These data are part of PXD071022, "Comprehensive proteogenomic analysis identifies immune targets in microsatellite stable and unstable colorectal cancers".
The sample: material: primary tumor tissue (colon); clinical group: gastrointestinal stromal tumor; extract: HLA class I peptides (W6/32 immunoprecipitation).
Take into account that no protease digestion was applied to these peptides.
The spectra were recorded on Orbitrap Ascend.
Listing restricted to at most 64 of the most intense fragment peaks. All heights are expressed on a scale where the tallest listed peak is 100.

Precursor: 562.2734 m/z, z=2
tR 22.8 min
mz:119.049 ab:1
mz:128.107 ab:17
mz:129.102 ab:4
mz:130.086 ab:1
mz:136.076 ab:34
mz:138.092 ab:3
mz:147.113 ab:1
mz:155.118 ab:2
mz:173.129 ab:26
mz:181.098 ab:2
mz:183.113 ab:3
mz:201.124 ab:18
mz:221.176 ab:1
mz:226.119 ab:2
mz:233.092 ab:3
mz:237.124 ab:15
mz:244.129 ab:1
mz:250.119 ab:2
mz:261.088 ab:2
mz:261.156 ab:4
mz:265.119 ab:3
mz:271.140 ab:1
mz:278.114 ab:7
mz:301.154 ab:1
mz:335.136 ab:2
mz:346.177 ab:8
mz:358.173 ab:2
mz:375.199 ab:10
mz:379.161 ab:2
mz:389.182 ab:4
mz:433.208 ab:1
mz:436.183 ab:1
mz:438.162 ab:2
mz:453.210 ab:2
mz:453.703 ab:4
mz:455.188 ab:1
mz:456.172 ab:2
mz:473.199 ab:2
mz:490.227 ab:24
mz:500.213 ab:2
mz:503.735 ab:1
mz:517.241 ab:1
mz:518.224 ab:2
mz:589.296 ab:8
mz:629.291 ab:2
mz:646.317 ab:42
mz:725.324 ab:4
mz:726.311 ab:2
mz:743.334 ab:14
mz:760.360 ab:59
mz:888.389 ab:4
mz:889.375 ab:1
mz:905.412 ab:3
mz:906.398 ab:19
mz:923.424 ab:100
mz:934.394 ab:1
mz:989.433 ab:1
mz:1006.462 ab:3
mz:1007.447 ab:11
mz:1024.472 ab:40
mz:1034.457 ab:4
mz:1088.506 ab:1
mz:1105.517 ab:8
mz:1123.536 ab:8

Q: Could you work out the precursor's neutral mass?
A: Computed: 1122.532 Da. Method: (m/z − 1.00728) × 2.

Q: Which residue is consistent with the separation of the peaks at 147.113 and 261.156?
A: Gap of 114.043 observed, consistent with residue mass 114.043 for asparagine (N).

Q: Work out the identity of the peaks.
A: 147.113 y1, 261.156 y2, 375.199 y3, 490.227 y4, 589.296 y5, 646.317 y6, 760.360 y7, 923.424 y8, 1024.472 y9, 201.124 b2, 129.102 y1-18, 130.086 y1-17, 244.129 y2-17, 358.173 y3-17, 473.199 y4-17, 629.291 y6-17, 743.334 y7-17, 905.412 y8-18, 906.398 y8-17, 453.210 y8-18^2+, 453.703 y8-17^2+, 1006.462 y9-18, 1007.447 y9-17, 503.735 y9-18^2+, 183.113 b2-18, 346.177 b3-18, 517.241 b5-18, 518.224 b5-17, 173.129 a2, 1123.536 prec, 237.124 internal TY-28, 250.119 internal YN-28, 265.119 internal TY, 271.140 internal NGV, 278.114 internal YN, 335.136 internal YNG, 379.161 internal TYN, 436.183 internal TYNG, 136.076 Y immonium

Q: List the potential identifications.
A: VTYNGVDNNK
Confidence: firm

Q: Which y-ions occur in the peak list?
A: y1, y2, y3, y4, y5, y6, y7, y8 and y9.

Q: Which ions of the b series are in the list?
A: b2.

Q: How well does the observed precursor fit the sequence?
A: Since the calculated m/z is 562.2726, the error works out to +1.5 ppm.